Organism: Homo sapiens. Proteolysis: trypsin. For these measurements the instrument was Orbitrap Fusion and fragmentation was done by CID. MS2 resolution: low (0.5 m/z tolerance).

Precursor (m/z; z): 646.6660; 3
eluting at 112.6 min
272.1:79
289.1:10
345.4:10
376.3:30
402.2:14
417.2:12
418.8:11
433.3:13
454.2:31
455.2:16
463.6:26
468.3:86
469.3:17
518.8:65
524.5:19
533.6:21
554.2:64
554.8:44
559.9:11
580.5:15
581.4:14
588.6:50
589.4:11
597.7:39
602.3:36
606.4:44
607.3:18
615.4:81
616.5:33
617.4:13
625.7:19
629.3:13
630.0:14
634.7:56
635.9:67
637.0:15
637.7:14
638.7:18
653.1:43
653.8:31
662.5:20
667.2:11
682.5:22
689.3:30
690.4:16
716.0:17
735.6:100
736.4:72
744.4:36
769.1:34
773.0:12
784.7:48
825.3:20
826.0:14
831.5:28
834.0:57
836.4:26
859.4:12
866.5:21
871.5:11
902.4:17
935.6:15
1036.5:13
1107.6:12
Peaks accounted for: 272.1 y2, 468.3 y4, 615.4 y5, 744.4 y6, 831.5 y7, 902.4 y8, 836.4 b5, 1036.5 b7, 518.8 b7++, 1107.6 b8, 554.2 b8++, 597.7 b9++, 662.5 b10++, 784.7 b12++, 834.0 b13++, 469.3 y4 M+1, 616.5 y5 M+1
Best match: (+229.16)-VYSEQAEASEFPVPR (secure)
Molecular formula: C84[13C]4H133N20[15N]O28; Theoretical neutral mass: 1936.9733 Da; Intensity explained: 38%; Bond coverage: 8 of 14; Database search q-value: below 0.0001; Protein match: 3'-5' exoribonuclease HELZ2 (HELZ2, Q9BYK8); Species: Homo sapiens; Observed mass: 1936.976 Da; Order not fixed by the main ion series: V1-Q5, A6-E7, P14-R15